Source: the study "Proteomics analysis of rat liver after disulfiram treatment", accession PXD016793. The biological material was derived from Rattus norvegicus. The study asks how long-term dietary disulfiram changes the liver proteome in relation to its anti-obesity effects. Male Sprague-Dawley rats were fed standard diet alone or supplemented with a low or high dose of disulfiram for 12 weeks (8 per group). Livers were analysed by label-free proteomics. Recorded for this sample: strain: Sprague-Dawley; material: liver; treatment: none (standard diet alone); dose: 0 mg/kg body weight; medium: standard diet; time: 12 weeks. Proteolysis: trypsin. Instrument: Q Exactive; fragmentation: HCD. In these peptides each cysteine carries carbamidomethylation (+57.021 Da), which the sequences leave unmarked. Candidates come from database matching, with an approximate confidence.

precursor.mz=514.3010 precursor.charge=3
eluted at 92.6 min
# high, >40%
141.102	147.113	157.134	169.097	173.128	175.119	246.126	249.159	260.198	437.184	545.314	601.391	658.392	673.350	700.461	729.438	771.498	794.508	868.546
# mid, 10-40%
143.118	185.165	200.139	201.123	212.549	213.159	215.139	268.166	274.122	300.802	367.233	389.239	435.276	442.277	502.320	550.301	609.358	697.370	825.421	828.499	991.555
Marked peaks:
147.113  y1 +K
260.198  y2 +I
389.239  y3 +E
502.320  y4 +I
601.391  y5 +V
700.461  y6 +V
771.498  y7 +A
868.546  y8 +P
673.350  b7
268.166  internal VPA
367.233  internal VPAV
609.358  internal PAVVIE
Suggested sequence: TKAEGSVPAVVIEIK
Certainty: 99%
Modifications: none
Share of listed intensity explained: 29%
From protein: Proton-coupled zinc antiporter SLC30A1 (Slc30a1, Q62720)
Observed mass: 1539.881 Da
Residues the ladder does not order: T1-V7